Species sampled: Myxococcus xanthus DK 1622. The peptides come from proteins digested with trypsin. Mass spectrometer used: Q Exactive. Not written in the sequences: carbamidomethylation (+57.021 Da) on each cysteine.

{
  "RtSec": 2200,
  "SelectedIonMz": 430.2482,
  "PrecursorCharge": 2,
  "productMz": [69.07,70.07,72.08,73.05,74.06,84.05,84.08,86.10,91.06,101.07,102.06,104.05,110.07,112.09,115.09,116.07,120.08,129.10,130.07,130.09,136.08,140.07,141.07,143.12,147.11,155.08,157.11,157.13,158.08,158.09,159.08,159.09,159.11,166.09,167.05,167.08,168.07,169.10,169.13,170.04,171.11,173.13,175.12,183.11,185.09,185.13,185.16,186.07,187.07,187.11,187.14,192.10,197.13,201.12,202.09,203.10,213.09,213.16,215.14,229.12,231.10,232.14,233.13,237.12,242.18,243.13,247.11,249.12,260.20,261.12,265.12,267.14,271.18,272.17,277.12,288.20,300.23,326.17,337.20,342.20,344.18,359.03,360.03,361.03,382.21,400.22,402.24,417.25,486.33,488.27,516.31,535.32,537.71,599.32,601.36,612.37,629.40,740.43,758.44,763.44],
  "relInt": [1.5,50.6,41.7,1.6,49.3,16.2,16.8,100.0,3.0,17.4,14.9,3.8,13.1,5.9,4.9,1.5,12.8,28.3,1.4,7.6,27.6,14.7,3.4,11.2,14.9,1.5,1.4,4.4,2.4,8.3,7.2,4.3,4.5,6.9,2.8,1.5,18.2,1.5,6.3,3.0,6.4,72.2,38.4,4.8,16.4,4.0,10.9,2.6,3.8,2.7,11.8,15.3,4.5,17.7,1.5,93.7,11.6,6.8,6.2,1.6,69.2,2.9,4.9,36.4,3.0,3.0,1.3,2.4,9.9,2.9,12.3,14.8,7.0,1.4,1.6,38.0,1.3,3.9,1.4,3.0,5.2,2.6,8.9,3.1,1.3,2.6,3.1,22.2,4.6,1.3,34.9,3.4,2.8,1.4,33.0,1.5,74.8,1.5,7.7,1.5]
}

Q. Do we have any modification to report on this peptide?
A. No, there is none to report.

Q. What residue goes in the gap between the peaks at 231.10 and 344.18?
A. Gap 113.08: leucine or isoleucine (L/I), residue mass 113.08.

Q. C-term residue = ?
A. Arginine (R)

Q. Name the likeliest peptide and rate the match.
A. TELVEIR [0.99]

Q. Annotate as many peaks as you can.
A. y1 at 175.12; y2 at 288.20; y3 at 417.25; y4 at 516.31; y5 at 629.40; y6 at 758.44; b2 at 231.10; b3 at 344.18; y1-H2O at 157.11; y1-NH3 at 158.09; y2-NH3 at 271.18; y3-NH3 at 400.22; y5-NH3 at 612.37; y6-H2O at 740.43; b2-H2O at 213.09; b3-H2O at 326.17; a1 at 74.06; a2 at 203.10; int(LV-CO) at 185.16; int(VE-CO) at 201.12; int(LV) at 213.16; int(EL-CO) at 215.14; int(VE) at 229.12; int(EL) at 243.13; int(ELV) at 342.20; imm V at 72.08; imm E-H2O at 84.05; imm L/I at 86.10; imm E at 102.06; imm R-NH3 at 112.09

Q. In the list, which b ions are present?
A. b2 and b3.

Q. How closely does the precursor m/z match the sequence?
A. The deviation from the calculated m/z of 430.2478 is +0.9 ppm.

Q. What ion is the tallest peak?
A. The signal at m/z 86.10 is annotated imm L/I: the immonium ion of leucine or isoleucine.